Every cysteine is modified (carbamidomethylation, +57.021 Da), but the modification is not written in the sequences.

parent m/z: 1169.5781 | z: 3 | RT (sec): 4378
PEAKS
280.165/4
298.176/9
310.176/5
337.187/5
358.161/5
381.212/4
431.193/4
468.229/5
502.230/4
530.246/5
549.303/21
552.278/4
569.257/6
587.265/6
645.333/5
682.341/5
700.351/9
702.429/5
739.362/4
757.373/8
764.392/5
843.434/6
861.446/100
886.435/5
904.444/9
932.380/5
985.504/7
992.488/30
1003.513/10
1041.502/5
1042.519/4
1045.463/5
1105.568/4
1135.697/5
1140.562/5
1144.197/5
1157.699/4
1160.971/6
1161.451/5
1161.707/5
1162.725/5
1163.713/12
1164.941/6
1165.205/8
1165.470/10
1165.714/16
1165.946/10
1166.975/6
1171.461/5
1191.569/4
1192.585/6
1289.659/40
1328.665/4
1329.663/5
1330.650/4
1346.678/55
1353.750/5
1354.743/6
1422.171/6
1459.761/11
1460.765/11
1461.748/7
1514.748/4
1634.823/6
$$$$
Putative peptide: DLEATGLGFVGMGVSGGEEGALLGPSLMPGGTPAAYK [high]
Elemental formula: C154H244N38O51S2; Precursor mass error: +0.4 ppm; Matched intensity: 67%; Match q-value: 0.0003; Measured neutral mass: 3505.712 Da; Order not fixed by the main ion series: D1-E3, A4-T5, G11-M12, G13-L22, P25-S26, G30-T32, P33-A34, Y36-K37
Marked peaks:
861.446: y9
1346.678: y14
1289.659: y13
992.488: y10
549.303: y5
1460.765: y15 isotope
1459.761: y15
1003.513: b10
904.444: b9
700.351: b7
298.176: int PSL
757.373: b8
985.504: b10-H2O
843.434: y9-H2O
587.265: b6
569.257: b6-H2O
886.435: b9-H2O
764.392: y8
358.161: b3
1329.663: b14-H2O
645.333: y13(2+)
530.246: b5
682.341: b7-H2O
310.176: y2
1105.568: y11
1042.519: b11-H2O
280.165: int PSL-H2O
739.362: b8-H2O
1328.665: y14-H2O
1191.569: b12
381.212: y3

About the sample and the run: The sample originates from Synechocystis sp. PCC 6803 substr. GT-I. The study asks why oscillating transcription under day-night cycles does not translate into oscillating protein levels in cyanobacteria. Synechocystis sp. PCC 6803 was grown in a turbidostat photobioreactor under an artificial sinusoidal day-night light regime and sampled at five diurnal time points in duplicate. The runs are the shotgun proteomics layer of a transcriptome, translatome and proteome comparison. Conditions of this sample: strain: PCC 6803 substrain GT-I; material: cells; medium: BG-11; setting: turbidostat photobioreactor, artificial day-night light regime, 7% CO2. The digestion used trypsin. The measurements used Q Exactive HF as the mass spectrometer and HCD for fragmentation.